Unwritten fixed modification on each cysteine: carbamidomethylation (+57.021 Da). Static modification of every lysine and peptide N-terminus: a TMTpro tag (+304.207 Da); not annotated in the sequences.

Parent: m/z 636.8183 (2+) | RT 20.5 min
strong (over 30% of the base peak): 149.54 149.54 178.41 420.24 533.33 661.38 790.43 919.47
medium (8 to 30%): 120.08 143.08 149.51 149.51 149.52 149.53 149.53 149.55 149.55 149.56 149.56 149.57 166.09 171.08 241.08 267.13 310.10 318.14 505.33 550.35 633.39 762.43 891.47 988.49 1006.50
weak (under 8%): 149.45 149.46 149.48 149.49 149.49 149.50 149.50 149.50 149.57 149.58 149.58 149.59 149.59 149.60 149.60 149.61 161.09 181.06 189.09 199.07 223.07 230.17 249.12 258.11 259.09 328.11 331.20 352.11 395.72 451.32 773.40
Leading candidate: DIQEESTF
Probability: 99%
Elemental formula: C49[13C]7H86N10[15N]2O21; Mass error: +1.1 ppm; Intensity explained: 52%; Bonds covered: 7 of 7; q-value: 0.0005; Source protein: Leucine-rich PPR motif-containing protein, mitochondrial (LRPPRC, P42704); Measured neutral mass: 1271.622 Da; Cleavage: one end was not made by the enzyme
Peak labels: Imm-F = 120.08 | internal ST-CO = 161.09 | y1 = 166.09 | internal ST-H2O = 171.08 | internal ST = 189.09 | internal EE-H2O = 241.08 | y2-H2O = 249.12 | internal QE = 258.11 | internal EE = 259.09 | y2 = 267.13 | b1 = 420.24 | a2 = 505.33 | b2 = 533.33 | a3 = 633.39 | b3 = 661.38 | a4 = 762.43 | b4-NH3 = 773.40 | b4 = 790.43 | a5 = 891.47 | b5 = 919.47 | b6-H2O = 988.49 | b6 = 1006.50

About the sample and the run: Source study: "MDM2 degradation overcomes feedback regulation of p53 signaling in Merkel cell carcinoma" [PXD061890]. Sample organism: Homo sapiens. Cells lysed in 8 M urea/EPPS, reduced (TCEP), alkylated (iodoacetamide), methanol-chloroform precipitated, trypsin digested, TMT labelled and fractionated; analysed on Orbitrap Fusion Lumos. Digestion enzyme: trypsin. Measured on Orbitrap Fusion Lumos (HCD).